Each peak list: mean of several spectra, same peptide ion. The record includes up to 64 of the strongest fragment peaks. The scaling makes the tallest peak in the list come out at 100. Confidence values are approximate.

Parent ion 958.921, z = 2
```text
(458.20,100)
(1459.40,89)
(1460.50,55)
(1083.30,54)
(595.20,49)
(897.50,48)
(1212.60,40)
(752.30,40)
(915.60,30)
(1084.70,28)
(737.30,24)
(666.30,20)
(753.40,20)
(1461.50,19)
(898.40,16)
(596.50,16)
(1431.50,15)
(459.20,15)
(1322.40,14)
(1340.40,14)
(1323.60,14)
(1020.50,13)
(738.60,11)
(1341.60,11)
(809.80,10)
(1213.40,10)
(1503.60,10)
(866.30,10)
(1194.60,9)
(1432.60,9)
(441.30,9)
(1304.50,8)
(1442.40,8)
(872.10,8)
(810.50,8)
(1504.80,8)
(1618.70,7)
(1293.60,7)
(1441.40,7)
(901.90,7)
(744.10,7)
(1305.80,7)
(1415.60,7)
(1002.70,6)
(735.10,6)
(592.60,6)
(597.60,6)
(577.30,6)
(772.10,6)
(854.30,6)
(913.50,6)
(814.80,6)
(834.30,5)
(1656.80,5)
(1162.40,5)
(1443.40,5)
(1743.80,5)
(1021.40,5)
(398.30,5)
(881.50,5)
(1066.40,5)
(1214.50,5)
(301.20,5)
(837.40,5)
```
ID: GGALDYQEWC[Carbamidomethyl]AAHPGER (very strong, 99%)
Formula: C82H117N25O27S
Theoretical neutral mass: 1915.8271 Da
Explained intensity: 72%
Source protein: 3-octaprenyl-4-hydroxybenzoate carboxy-lyase (ubiD, P0AAB4)
Protein positions: 198-214
Order not fixed by the main ion series: P14-R17
Assignments:
458.20: y4
1459.40: b13
1460.50: b13 13C
1083.30: y9
595.20: y5
897.50: y8
1212.60: y10
752.30: y12(2+)
737.30: y7
666.30: y6
898.40: y8 13C
1431.50: a13
459.20: y4 13C
1322.40: b12
1340.40: y11
1323.60: b12 13C
1020.50: b9
1341.60: y11 13C
809.80: y13(2+)
1213.40: y10 13C
1503.60: y12
866.30: y14(2+)
1304.50: b12-H2O
1442.40: b13-NH3
1618.70: y13
1441.40: b13-H2O
901.90: y15(2+)
834.30: b8
1162.40: b10-H2O
1443.40: b13-NH3 13C
1021.40: b9 13C
1066.40: y9-NH3

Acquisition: Sample: Escherichia coli. Fragmented using CID. Fragments were measured at unit resolution, so match them within 0.5 m/z.